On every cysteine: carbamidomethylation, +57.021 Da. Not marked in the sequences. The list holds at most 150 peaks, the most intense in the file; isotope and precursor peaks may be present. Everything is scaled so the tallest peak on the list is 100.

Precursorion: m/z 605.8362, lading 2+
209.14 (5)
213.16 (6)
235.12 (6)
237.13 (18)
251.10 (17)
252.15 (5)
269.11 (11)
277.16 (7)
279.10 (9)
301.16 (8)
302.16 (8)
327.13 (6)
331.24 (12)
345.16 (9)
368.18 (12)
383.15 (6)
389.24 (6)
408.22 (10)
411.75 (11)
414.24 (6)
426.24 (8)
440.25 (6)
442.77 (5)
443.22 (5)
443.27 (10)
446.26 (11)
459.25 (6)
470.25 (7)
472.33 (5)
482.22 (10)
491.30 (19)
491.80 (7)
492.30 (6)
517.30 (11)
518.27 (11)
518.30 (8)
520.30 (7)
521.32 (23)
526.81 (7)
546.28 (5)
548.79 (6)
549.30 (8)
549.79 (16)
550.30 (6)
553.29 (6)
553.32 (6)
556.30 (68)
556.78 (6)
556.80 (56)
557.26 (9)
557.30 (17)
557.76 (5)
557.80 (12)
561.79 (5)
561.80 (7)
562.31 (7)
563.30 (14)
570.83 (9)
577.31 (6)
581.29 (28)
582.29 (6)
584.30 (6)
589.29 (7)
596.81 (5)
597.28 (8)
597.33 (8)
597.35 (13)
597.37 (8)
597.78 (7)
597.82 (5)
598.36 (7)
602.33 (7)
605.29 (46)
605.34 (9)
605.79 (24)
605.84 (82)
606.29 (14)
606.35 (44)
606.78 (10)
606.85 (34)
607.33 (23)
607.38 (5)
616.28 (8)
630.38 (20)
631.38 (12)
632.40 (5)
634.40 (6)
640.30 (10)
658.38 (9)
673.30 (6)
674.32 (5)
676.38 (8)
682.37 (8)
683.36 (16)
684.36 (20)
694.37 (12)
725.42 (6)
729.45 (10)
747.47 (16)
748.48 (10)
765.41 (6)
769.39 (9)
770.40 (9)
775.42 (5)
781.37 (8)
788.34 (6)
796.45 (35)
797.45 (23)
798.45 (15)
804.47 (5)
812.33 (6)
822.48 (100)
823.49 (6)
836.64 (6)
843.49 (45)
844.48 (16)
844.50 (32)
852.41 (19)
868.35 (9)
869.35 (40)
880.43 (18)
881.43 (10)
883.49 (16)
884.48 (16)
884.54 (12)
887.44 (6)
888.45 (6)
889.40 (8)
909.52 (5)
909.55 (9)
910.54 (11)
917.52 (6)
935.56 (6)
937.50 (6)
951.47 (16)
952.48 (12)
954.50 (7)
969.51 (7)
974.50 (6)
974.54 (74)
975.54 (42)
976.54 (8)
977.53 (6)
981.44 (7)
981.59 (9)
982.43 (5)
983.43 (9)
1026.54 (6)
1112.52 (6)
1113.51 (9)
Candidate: VHMNVLADALK
How sure: 0.99
Molecular formula: C53H91N15O15S
Calculated mass: 1209.6540 Da
Intensity explained: 31%
Bonds covered: 9 of 10
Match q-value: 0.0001
Precursor neutral mass: 1209.658 Da
Order not shown by the fragments: L10-K11
Annotation: 331.24: y3, 446.26: y4, 517.30: y5, 630.38: y6, 729.45: y7, 843.49: y8, 974.54: y9, 556.30: y10^2, 237.13: b2, 368.18: b3, 482.22: b4, 581.29: b5, 694.37: b6, 765.41: b7, 880.43: b8, 951.47: b9, 209.14: a2, 597.33: parent-17^2, 345.16: MNV internal, 383.15: HMN internal, 556.80: y10^2+i, 557.30: y10^2+2i, 557.80: y10^2+3i, 582.29: b5+i, 631.38: y6+i, 844.50: y8+i, 881.43: b8+i, 952.48: b9+i, 975.54: y9+i, 976.54: y9+2i

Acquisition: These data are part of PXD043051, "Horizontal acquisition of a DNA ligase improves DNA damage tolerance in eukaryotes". The sample comes from Adineta vaga. Proteolytic enzyme: trypsin. Which instrument? timsTOF Pro.